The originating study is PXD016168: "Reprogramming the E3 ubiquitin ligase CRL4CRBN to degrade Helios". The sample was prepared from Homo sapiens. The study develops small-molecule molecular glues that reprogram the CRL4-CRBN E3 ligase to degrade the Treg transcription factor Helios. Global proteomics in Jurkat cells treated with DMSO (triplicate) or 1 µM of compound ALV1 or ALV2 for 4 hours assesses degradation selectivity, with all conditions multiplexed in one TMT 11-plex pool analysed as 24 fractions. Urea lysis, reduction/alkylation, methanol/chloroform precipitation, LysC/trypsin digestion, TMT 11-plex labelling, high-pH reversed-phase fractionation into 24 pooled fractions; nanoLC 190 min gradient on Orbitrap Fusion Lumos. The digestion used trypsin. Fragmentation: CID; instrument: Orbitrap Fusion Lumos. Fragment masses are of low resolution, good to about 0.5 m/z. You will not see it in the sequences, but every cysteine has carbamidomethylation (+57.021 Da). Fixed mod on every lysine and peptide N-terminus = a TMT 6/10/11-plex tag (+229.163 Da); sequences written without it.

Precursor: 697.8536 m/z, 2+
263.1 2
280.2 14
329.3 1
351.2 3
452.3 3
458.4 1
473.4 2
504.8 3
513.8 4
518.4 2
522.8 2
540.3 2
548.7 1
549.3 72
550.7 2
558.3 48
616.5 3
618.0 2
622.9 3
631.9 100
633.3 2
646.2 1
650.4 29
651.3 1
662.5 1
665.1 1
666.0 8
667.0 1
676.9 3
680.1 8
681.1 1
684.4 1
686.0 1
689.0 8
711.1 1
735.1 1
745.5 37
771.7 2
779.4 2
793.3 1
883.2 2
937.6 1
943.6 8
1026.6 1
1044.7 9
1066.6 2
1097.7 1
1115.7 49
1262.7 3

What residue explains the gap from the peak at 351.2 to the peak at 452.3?
That is a gap of 101.1, so it matches threonine (T) (residue mass 101.0).

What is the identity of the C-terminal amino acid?
Asparagine, written N.

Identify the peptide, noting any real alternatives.
VEGTEPTTAFN
Est. probability: 0.99

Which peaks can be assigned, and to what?
- b(9), 1115.7
- b(5), 745.5
- y(6), 650.4
- y(2), 280.2
- b(8), 1044.7
- precursor-H2O^2, 689.0
- b(7), 943.6
- y(4), 452.3
- b(4), 616.5
- b(10), 1262.7
- y(3), 351.2
- y(7), 779.4
- y(2)-NH3, 263.1
- y(10), 1066.6
- b(1), 329.3
- y(6)+i, 651.3
- b(2), 458.4
- b(8)-H2O, 1026.6

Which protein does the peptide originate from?
Nucleolin (NCL, P19338), residues 298 to 308.

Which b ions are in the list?
b1, b2, b4, b5, b7, b8, b9 and b10.

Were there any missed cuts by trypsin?
None present.

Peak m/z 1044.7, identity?
At m/z 1044.7: b(8), corresponding to the first 8 residues (VEGTEPTT), charge 1+.